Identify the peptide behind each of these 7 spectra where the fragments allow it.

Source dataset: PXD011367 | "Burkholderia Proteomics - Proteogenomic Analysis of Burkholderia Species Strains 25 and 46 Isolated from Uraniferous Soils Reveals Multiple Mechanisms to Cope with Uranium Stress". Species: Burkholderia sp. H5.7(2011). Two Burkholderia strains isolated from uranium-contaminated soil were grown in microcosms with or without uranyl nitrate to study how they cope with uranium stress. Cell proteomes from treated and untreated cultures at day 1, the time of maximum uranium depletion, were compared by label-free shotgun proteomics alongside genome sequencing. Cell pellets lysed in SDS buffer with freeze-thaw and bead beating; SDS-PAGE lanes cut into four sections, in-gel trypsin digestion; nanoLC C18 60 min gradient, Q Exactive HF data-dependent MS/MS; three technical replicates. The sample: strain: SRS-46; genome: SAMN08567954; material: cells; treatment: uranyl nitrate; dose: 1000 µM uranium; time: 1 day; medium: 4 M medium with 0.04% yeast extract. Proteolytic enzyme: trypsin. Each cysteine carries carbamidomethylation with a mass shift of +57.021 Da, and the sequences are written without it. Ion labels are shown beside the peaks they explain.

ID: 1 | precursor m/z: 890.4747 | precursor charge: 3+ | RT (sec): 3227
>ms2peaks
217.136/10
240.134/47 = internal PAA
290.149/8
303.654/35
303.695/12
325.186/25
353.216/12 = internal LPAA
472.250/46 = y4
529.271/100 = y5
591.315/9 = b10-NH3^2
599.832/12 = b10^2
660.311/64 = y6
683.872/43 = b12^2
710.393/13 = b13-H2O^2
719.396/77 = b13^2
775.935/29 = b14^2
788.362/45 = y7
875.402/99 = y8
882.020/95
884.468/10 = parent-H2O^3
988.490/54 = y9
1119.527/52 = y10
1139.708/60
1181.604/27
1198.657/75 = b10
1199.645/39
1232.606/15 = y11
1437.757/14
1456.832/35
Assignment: QALQIRPDYLPAALMLSQMGPAER
Est. probability: 65%
Also possible: QALQLRPDYLPAALMLSQMGPAER [25%]
The I/L forms fit the peaks equally well.

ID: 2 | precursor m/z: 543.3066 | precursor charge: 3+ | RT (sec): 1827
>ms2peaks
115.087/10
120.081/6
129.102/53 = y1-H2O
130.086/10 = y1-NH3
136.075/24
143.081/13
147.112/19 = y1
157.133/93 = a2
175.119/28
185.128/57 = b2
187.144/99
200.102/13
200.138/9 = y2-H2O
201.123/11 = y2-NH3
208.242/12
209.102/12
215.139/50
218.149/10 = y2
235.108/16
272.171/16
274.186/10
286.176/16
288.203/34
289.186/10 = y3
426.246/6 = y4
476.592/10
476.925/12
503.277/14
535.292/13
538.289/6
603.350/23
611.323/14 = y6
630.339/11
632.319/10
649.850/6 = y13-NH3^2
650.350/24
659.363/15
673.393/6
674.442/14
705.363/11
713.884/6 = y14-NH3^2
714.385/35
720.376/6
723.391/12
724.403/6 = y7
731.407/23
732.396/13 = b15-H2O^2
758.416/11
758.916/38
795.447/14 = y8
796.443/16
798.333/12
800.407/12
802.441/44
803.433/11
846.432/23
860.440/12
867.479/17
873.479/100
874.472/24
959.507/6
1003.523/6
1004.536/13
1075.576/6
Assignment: LAQQLAHAALGQHAAK
Est. probability: 99%
Precursor error: +1.6 ppm
Share of listed intensity explained: 26%
Order not shown by the fragments: L1-A2, Q3-A8, G11-Q12

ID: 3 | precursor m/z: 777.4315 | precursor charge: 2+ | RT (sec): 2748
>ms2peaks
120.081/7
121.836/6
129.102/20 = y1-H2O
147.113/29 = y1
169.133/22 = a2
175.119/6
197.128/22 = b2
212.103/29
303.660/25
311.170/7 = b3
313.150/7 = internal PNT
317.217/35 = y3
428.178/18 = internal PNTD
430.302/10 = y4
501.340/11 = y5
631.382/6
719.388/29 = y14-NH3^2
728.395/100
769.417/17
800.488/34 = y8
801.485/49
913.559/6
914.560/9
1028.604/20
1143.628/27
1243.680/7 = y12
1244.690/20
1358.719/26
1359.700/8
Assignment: VPNTDNLGLEAIGLK
Est. probability: 99%
Precursor error: +1.5 ppm
Share of listed intensity explained: 41%
Order not shown by the fragments: V1-P2, T4-L7, G8-E10, G13-L14

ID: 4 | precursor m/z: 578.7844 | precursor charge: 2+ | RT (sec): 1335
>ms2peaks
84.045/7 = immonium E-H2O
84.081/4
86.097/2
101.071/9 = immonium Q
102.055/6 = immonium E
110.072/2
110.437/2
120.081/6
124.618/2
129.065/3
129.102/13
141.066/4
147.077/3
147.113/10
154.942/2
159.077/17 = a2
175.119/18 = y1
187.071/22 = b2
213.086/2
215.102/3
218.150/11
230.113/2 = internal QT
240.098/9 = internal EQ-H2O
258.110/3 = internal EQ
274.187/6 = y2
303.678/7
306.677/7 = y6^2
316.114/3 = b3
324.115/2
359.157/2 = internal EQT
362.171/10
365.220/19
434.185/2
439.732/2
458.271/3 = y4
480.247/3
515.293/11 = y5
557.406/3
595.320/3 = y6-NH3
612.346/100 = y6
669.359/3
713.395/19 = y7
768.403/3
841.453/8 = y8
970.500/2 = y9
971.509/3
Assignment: GEEQTPGPSVR
Est. probability: 99%
Precursor error: +1.9 ppm
Share of listed intensity explained: 67%
Order not shown by the fragments: G1-E2, P8-S9

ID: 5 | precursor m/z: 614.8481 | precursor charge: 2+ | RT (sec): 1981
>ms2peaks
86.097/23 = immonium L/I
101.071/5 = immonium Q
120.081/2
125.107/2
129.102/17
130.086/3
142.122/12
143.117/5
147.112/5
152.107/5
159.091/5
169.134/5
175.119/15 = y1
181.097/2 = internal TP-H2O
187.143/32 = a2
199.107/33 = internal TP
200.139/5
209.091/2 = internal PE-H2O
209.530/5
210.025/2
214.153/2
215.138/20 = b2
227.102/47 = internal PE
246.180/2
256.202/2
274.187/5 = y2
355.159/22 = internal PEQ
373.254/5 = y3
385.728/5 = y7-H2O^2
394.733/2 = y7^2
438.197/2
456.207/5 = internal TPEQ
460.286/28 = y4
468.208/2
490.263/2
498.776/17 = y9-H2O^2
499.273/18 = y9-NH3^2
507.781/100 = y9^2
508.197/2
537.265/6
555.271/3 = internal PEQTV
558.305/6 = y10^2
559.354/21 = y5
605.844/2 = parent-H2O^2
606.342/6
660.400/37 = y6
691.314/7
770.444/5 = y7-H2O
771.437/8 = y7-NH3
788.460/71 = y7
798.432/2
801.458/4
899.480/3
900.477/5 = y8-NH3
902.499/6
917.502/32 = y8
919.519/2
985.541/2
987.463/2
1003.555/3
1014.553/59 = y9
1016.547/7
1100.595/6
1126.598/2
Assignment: LTPEQTVSVVR
Est. probability: 99%
Precursor error: -0.5 ppm
Share of listed intensity explained: 82%
Order not shown by the fragments: none

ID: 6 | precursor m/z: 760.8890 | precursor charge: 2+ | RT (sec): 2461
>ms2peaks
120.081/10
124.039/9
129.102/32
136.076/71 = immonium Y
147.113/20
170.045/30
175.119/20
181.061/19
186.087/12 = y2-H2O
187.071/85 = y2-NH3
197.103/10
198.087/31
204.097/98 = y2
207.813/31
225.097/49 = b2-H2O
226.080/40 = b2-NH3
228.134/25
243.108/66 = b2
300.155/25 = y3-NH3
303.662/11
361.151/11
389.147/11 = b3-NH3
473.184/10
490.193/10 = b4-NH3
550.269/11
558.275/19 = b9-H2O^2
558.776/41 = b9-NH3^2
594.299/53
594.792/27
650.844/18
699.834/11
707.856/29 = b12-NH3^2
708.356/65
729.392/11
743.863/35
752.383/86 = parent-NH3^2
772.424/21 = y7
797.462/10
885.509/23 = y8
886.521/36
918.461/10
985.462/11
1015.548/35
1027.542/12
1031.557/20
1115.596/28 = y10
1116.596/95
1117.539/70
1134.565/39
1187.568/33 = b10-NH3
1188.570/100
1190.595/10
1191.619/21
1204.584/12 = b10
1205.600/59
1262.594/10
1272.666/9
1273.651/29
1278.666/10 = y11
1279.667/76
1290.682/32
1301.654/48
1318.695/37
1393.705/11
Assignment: QNYTELRIDAINA
Est. probability: 99%
Precursor error: +0.2 ppm
Share of listed intensity explained: 37%
Order not shown by the fragments: Q1-N2, T4-E5, R7-A10, N12-A13

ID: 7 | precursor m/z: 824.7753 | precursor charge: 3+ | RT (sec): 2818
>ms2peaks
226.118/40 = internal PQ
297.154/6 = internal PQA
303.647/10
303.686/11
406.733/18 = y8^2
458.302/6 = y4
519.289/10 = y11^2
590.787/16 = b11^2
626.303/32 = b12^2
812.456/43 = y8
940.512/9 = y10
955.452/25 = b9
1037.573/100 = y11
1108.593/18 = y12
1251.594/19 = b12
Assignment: ASLAFDHVNPQALAPGAPAADLAVR
Est. probability: 90%
Precursor error: +4.8 ppm
Share of listed intensity explained: 94%
Order not shown by the fragments: A1-N9, P10-Q11, G16-A17, P18-D21, L22-R25